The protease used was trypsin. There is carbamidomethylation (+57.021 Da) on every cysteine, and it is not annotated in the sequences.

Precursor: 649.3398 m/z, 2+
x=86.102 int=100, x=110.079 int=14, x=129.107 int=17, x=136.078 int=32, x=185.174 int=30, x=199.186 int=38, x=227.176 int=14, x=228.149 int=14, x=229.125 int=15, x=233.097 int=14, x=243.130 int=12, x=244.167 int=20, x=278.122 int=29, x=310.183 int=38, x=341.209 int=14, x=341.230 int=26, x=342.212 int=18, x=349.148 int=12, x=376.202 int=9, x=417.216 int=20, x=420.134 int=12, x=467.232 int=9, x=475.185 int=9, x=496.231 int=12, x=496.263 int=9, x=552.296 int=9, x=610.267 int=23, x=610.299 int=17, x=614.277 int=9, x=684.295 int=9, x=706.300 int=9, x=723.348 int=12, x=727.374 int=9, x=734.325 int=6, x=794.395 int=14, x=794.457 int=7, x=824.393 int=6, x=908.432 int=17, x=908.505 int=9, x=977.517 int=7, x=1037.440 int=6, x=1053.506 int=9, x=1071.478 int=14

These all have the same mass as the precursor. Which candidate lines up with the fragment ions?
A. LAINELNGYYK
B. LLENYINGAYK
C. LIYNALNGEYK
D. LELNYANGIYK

Answer: C (LIYNALNGEYK). Number of matched b and y ions: 1 for A, 4 for B, 8 for C and 2 for D.

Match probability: 0.99
Annotated peaks:
136.078,immonium Y
199.186,a2
227.176,b2
310.183,y2
349.148,int(YNA)
496.231,y4
610.299,y5
723.348,y6
794.395,y7
908.432,y8
1053.506,y9-18
1071.478,y9